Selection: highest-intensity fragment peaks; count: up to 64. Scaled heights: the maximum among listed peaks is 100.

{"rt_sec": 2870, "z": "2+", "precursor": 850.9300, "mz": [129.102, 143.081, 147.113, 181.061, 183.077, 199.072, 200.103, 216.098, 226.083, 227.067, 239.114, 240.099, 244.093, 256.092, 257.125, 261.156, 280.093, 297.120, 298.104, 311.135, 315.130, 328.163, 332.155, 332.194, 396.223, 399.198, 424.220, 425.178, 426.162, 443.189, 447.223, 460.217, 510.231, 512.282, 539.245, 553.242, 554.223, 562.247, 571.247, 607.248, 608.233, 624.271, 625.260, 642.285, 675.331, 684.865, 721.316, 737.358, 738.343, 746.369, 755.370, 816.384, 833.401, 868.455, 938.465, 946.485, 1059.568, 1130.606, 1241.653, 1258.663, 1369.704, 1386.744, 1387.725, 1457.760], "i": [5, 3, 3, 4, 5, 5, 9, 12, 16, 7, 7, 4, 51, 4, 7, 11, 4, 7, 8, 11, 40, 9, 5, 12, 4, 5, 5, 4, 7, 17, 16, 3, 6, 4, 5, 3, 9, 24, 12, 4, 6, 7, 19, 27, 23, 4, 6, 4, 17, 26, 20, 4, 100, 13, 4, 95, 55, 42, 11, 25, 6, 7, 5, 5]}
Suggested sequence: NEAQQAIISALDDANK
Match confidence: confident, 99%
Other contenders: none found
Modified residues: none; Molecular formula: C70H117N21O28; Theoretical neutral mass: 1699.8377 Da; Intensity explained: 87%; Cleavages seen: 14 of 15; Order not fixed by the main ion series: N1-E2
Fragment matches: 147.113 -> y1, 261.156 -> y2, 332.194 -> y3, 447.223 -> y4, 562.247 -> y5, 675.331 -> y6, 746.369 -> y7, 833.401 -> y8, 946.485 -> y9, 1059.568 -> y10, 1130.606 -> y11, 1258.663 -> y12, 1457.760 -> y14, 244.093 -> b2, 315.130 -> b3, 443.189 -> b4, 571.247 -> b5, 642.285 -> b6, 755.370 -> b7, 868.455 -> b8, 129.102 -> y1-H2O, 1369.704 -> y13-NH3, 684.865 -> y13-H2O++, 226.083 -> b2-H2O, 227.067 -> b2-NH3, 297.120 -> b3-H2O, 298.104 -> b3-NH3, 425.178 -> b4-H2O, 426.162 -> b4-NH3, 553.242 -> b5-H2O, 554.223 -> b5-NH3, 624.271 -> b6-H2O, 625.260 -> b6-NH3, 737.358 -> b7-H2O, 738.343 -> b7-NH3, 938.465 -> b9-NH3, 216.098 -> a2, 200.103 -> int. AQ, 257.125 -> int. QQ, 328.163 -> int. AQQ, 399.198 -> int. AQQA

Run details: Organism: Homo sapiens. Precursors were fragmented using HCD.